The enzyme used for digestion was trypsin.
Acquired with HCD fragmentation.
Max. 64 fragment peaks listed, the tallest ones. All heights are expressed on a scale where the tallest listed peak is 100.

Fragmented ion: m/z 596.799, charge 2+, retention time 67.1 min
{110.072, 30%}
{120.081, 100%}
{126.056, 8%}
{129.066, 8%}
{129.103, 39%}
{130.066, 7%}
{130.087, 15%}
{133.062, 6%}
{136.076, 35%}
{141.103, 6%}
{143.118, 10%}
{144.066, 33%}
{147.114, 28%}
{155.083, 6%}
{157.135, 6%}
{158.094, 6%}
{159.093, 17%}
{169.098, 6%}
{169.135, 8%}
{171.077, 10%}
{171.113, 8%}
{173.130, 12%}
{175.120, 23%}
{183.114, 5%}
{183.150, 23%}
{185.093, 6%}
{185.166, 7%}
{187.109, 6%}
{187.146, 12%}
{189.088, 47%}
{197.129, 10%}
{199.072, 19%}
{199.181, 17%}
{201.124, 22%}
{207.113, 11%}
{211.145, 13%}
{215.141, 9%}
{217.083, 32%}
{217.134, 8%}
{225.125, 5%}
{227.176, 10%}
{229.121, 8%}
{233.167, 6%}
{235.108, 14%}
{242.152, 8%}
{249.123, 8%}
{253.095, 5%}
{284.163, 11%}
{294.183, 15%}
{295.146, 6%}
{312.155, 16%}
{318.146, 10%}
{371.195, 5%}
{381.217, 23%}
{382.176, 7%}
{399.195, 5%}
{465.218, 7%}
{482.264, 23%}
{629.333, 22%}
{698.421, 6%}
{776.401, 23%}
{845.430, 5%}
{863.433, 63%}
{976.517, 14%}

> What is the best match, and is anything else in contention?
DTISFFTSFK 99%

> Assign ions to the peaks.
immonium F (120.081) | y1-H2O (129.103) | y1-NH3 (130.087) | y1 (147.114) | int. IS-CO (173.130) | int. IS-H2O (183.114) | int. TI-CO (187.146) | a2 (189.088) | int. TI-H2O (197.129) | b2-H2O (199.072) | int. IS (201.124) | int. SF-CO (207.113) | int. TI (215.141) | b2 (217.083) | int. SF (235.108) | int. FT (249.123) | y2 (294.183) | int. FF (295.146) | b3-H2O (312.155) | y3 (381.217) | int. SFF (382.176) | y4 (482.264) | y5 (629.333) | y6 (776.401) | y7-H2O (845.430) | y7 (863.433) | y8 (976.517)

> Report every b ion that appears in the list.
b2.

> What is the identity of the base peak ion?
Ion: immonium F. m/z: 120.081. Corresponds to the immonium ion of phenylalanine.